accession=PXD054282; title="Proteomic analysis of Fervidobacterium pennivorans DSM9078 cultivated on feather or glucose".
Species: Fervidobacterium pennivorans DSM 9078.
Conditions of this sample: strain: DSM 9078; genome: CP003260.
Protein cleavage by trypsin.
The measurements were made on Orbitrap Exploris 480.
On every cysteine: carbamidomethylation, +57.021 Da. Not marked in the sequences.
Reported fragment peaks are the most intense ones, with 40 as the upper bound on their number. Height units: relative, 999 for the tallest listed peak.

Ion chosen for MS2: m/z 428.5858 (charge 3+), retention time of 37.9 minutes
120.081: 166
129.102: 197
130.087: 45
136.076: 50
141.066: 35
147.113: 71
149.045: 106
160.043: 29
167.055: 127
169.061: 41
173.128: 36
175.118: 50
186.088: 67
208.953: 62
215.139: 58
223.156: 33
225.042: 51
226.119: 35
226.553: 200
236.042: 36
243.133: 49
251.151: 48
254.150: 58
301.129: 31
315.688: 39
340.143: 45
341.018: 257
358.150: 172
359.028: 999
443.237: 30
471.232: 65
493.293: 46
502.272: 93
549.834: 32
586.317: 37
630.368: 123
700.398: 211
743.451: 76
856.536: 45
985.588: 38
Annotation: {"y1": 175.12, "y4": 502.27, "y5": 630.37, "y5(2+)": 315.69, "y6": 743.45, "y7": 856.54, "y8": 985.59, "y8(2+)": 493.29, "y9(2+)": 549.83, "b2": 186.09, "b2-NH3": 169.06}
Peptide call: ANIELLKNNVR
Certainty: 99%
Modified residues: none | Molecular formula: C55H98N18O17 | Calculated mass: 1282.7357 Da | Intensity explained: 16% | Cleavages seen: 7 of 10 | Species: Fervidobacterium pennivorans | Observed mass: 1282.736 Da | Residues whose order the peaks leave open: A1-N2, N8-V10